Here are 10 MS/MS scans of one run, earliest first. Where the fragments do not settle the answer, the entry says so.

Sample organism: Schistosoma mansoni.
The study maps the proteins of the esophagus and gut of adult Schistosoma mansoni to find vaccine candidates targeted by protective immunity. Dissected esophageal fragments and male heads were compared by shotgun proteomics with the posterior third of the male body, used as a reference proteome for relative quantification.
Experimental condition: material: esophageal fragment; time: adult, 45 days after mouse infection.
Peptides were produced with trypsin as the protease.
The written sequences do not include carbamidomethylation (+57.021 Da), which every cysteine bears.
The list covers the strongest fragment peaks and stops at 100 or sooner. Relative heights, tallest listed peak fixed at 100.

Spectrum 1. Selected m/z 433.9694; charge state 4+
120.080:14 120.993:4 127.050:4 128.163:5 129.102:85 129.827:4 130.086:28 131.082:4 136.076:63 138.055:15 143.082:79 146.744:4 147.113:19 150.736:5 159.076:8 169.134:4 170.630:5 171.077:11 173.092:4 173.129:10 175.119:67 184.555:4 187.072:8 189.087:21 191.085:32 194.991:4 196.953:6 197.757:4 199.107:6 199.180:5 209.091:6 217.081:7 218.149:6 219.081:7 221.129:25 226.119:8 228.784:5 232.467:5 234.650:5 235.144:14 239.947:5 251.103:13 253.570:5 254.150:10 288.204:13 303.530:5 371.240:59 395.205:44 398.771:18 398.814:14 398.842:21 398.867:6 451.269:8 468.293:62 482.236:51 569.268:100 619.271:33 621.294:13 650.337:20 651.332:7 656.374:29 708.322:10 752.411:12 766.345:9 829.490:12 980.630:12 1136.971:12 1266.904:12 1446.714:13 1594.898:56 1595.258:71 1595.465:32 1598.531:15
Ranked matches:
1. SMSQQHQHLSTPPVR	fairly confident, 90%
Chemical formula: C72H117N25O23S
Matched intensity: 19%
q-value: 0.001
Protein: Putative arp2/3 (A0A3Q0KL93)
Protein's organism: Schistosoma mansoni
Annotated peaks: 175.12 y1+; 191.09 a2+; 219.08 b2+; 234.65 y4++; 371.24 y3+; 451.27 y4-NH3+; 468.29 y4+; 656.37 y6+

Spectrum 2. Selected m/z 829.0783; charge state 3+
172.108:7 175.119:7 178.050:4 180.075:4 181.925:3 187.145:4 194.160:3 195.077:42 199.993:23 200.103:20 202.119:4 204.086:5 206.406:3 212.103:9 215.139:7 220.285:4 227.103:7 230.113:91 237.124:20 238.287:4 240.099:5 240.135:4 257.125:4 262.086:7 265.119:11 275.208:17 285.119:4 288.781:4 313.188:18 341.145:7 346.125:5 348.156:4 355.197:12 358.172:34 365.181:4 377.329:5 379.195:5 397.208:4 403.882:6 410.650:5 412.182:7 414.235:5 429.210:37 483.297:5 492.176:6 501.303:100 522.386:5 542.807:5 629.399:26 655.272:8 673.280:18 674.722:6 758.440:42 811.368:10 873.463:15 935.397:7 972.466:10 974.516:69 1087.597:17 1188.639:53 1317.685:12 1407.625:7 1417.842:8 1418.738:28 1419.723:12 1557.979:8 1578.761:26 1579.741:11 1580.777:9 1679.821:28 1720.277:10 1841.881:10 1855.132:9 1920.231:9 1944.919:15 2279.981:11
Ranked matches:
1. TQQAITYTCTETITDEKPEKK	confident, 99%
Chemical formula: C105H173N27O40S
Matched intensity: 70%
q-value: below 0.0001
Protein: Dolichyl-diphosphooligosaccharide--protein glycosyltransferase subunit 2 (G4LWX4)
Protein's organism: Schistosoma mansoni
Annotated peaks: 172.11 int(QA-CO); 187.15 int(IT-CO); 200.10 int(QA); 202.12 a2+; 212.10 b2-H2O+; 215.14 int(IT); 227.10 int(PE); 230.11 b2+; 237.12 int(TY-CO); 257.13 int(QQ); 262.09 int(TC); 265.12 int(TY); 275.21 y2+; 313.19 int(QAI); 341.15 b3-NH3+; 346.13 int(TDE); 355.20 int(EKP); 358.17 b3+; 412.18 b4-NH3+; 414.24 int(QAIT); 429.21 b4+; 483.30 y4-H2O+; 492.18 int(TCTE); 501.30 y4+; 629.40 y5+; 758.44 y6+; 873.46 y7+; 972.47 y16++; 974.52 y8+; 1087.60 y9+; 1188.64 y10+; 1317.69 y11+; 1418.74 y12+; 1578.76 y13+; 1679.82 y14+

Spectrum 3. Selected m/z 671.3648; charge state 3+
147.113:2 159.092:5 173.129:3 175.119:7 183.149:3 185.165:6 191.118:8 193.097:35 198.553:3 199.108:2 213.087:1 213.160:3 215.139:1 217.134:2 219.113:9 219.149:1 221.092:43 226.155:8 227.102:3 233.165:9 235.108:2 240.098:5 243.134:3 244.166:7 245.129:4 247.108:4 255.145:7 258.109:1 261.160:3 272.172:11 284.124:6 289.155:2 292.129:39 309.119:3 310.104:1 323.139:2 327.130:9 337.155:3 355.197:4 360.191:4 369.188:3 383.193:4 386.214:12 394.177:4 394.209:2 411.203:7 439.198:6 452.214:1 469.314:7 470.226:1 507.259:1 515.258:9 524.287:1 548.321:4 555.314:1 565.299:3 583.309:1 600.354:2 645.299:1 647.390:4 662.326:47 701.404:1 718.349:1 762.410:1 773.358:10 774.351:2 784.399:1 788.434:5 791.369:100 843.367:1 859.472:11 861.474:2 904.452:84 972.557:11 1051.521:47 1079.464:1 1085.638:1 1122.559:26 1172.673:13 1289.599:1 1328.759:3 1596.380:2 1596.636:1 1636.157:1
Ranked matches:
1. EQSLPEGVSIIASTMPKPK	fairly confident, 90%
Chemical formula: C88H150N22O29S
Matched intensity: 12%
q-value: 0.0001
Protein: Antigen Sm21.7 (SM21.7, P32070)
Protein's organism: Schistosoma mansoni
Annotated peaks: 147.11 y1+; 226.16 y2-H2O+; 240.10 b2-H2O+; 244.17 y2+; 258.11 b2+; 327.13 b3-H2O+; 469.31 y4+; 600.35 y5+; 701.40 y6+; 788.43 y7+; 859.47 y8+; 972.56 y9+; 1085.64 y10+; 1172.67 y11+; 1328.76 y13+

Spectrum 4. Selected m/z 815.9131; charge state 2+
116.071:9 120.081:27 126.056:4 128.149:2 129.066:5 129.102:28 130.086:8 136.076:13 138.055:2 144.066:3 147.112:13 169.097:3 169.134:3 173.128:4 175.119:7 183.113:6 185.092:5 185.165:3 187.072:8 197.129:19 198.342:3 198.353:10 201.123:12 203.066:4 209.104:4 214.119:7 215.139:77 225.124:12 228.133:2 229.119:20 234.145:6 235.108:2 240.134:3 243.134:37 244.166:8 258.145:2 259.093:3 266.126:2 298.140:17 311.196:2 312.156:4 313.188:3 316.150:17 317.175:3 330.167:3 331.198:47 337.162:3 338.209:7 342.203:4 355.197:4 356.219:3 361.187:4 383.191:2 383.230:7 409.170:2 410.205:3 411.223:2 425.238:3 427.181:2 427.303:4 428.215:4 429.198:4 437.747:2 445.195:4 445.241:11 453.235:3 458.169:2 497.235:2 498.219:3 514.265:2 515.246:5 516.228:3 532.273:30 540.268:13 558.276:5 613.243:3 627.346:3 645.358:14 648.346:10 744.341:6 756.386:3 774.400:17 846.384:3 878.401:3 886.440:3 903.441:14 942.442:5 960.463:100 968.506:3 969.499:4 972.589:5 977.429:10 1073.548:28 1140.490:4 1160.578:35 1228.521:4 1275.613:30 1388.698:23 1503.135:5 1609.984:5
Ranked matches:
1. EILDSLGEEISNPSK	confident, 99%
Chemical formula: C69H115N17O28
Matched intensity: 72%
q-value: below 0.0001
Protein: ATP-binding cassette sub-family F member 1 (C4QJ35)
Protein's organism: Schistosoma mansoni
Annotated peaks: 129.10 y1-H2O+; 130.09 y1-NH3+; 147.11 y1+; 173.13 int(SL-CO); 183.11 int(SL-H2O); 185.09 int(PS); 187.07 int(GE); 201.12 int(SL); 203.07 int(DS); 215.14 a2+; 225.12 b2-H2O+; 229.12 int(LD); 234.15 y2+; 240.13 int(SLG-H2O); 243.13 b2+; 258.15 int(SLG); 259.09 int(EE); 298.14 int(LDS-H2O); 312.16 int(EIS-H2O); 313.19 y3-H2O+; 316.15 int(LDS); 330.17 int(EIS); 331.20 y3+; 338.21 b3-H2O+; 342.20 int(ILD); 356.22 b3+; 428.22 y4-NH3+; 429.20 int(LGEE); 445.24 y4+; 453.24 b4-H2O+; 514.27 y5-H2O+; 515.25 y5-NH3+; 532.27 y5+; 540.27 b5-H2O+; 558.28 b5+; 627.35 y6-H2O+; 645.36 y6+; 756.39 y7-H2O+; 774.40 y7+; 903.44 y8+; 960.46 y9+; 1073.55 y10+; 1160.58 y11+; 1275.61 y12+; 1388.70 y13+

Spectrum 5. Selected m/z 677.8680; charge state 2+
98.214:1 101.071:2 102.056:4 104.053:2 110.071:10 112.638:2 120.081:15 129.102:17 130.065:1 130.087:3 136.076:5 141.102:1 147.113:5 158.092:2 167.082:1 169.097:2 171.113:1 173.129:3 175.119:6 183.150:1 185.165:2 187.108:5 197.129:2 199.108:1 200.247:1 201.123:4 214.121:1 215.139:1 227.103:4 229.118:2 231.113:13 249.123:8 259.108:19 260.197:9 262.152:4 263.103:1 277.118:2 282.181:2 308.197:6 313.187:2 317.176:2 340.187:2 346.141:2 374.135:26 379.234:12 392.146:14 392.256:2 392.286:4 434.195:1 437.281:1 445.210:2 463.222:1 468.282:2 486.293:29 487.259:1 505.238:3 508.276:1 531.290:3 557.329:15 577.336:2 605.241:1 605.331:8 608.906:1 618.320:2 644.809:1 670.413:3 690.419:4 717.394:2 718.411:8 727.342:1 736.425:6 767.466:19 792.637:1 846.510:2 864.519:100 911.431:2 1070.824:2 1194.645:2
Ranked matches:
1. EFDVPPIAPELK	confident, 99%
Chemical formula: C64H99N13O19
Matched intensity: 72%
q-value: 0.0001
Protein: PDZ domain-containing protein (A0A3Q0KKX8)
Protein's organism: Schistosoma mansoni
Annotated peaks: 102.06 a1+; 120.08 immonium F; 129.10 y1-H2O+; 130.09 y1-NH3+; 141.10 int(AP-CO); 147.11 y1+; 169.10 int(AP); 197.13 int(VP); 199.11 int(PE-CO); 227.10 int(PE); 249.12 a2+; 259.11 b2-H2O+; 260.20 y2+; 263.10 int(FD); 277.12 b2+; 282.18 int(PIA); 308.20 int(PPI); 340.19 int(PEL); 374.14 b3-H2O+; 379.23 int(PPIA); 392.15 b3+; 468.28 y4-H2O+; 486.29 y4+; 508.28 int(PIAPE); 557.33 y5+; 605.33 int(PPIAPE); 670.41 y6+; 767.47 y7+; 846.51 y8-H2O+; 864.52 y8+

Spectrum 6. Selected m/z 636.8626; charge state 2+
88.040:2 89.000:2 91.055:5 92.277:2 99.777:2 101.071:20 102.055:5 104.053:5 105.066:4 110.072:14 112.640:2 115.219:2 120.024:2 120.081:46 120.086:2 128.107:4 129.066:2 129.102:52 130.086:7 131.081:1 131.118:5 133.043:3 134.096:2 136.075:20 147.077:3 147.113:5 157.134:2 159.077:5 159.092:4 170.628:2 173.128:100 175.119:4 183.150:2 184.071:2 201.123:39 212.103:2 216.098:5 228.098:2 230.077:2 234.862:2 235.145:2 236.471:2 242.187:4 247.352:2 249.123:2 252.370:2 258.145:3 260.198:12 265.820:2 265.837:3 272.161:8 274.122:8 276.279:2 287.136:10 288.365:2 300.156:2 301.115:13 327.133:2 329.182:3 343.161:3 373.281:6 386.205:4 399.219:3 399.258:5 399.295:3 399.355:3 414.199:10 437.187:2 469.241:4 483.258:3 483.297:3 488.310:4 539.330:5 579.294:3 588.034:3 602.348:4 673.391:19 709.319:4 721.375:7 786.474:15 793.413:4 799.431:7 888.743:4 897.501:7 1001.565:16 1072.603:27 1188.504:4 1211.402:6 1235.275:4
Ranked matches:
1. SIASQIANDLKL	confident, 99%
Chemical formula: C55H97N15O19
Matched intensity: 49%
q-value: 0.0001
Annotated peaks: 88.04 immonium D; 101.07 immonium Q; 173.13 a2+; 201.12 b2+; 242.19 y2-H2O+; 260.20 y2+; 272.16 b3+; 287.14 int(ASQ); 301.12 int(AND); 329.18 int(SQI); 343.16 int(NDL); 373.28 y3+; 414.20 int(IAND); 469.24 b5-H2O+; 488.31 y4+; 602.35 y5+; 673.39 y6+; 786.47 y7+; 897.50 y8-NH3+; 1001.57 y9+; 1072.60 y10+

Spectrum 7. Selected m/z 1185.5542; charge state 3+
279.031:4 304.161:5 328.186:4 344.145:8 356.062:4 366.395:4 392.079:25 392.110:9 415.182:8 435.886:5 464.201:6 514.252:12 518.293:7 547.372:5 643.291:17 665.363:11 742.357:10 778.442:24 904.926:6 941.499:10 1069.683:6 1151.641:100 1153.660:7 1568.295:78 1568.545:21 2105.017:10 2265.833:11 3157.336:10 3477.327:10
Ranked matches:
1. ADLDVEVYPSTCTPTYSSSDSQPLYIFTIER	fairly confident, 90%
Chemical formula: C157H236N36O56S
Matched intensity: 50%
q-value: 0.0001
Protein: ER membrane protein complex subunit 1 (A0A3Q0KBM3)
Protein's organism: Schistosoma mansoni
Annotated peaks: 304.16 y2+; 328.19 int(LDV); 344.15 int(DLD); 415.18 b4+; 514.25 b5+; 518.29 y4+; 643.29 b6+; 665.36 y5+; 742.36 b7+; 778.44 y6+; 941.50 y7+; 1151.64 y9+

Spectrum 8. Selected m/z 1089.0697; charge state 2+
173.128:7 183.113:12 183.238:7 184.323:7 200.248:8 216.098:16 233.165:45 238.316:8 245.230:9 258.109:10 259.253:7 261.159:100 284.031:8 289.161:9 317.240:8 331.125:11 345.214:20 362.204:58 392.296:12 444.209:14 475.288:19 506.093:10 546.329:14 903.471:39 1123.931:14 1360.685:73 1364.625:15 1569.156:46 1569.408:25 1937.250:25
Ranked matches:
1. IFITNDLTEQVLDEAISQK	fairly confident, 90%
Chemical formula: C96H157N23O34
Matched intensity: 61%
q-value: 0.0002
Annotated peaks: 216.10 int(TN); 233.17 a2+; 258.11 int(EQ); 261.16 b2+; 331.13 int(TND); 362.20 y3+; 444.21 int(ITND); 475.29 b4+; 546.33 y5+; 903.47 y8+; 1360.69 y12+

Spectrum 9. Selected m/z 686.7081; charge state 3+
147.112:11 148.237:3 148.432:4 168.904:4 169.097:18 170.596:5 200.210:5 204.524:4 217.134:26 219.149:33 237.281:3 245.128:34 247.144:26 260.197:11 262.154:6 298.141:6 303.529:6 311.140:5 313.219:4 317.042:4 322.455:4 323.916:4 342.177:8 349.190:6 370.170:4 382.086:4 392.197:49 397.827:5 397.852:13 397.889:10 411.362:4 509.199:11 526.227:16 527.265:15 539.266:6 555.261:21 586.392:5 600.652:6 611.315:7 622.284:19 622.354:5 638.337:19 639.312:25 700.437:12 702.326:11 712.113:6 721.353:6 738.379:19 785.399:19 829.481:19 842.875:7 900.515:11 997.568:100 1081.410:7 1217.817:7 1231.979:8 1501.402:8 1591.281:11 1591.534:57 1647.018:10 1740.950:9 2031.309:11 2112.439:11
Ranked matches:
1. FVFPFFYLPAENNIVIK	confident, 99%
Chemical formula: C105H148N20O23
Matched intensity: 48%
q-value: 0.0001
Annotated peaks: 147.11 y1+; 219.15 a2+; 247.14 b2+; 260.20 y2+; 298.14 int(PAE); 342.18 int(NNI); 392.20 int(FPF); 526.23 int(PAENN); 539.27 int(FPFF); 555.26 int(PFFY); 586.39 y5+; 638.34 b5+; 639.31 int(PAENNI); 700.44 y6+; 785.40 b6+; 829.48 y7+; 900.52 y8+; 997.57 y9+

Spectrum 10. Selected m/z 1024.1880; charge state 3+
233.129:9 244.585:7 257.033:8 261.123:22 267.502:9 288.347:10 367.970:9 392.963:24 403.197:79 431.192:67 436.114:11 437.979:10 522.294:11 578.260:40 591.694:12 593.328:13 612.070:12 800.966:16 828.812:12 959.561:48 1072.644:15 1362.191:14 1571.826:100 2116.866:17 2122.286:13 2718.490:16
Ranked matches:
1. [Gln->pyro-Glu]-QYGVFSSAYYPYLGQAGYLGPIVAVEFK	tentative, 60%
2. anything else	tentative, 40%
Annotated peaks: 403.20 a4+; 431.19 b4+; 522.29 y4+; 578.26 b5+; 593.33 y5+; 959.56 y9+; 1072.64 y10+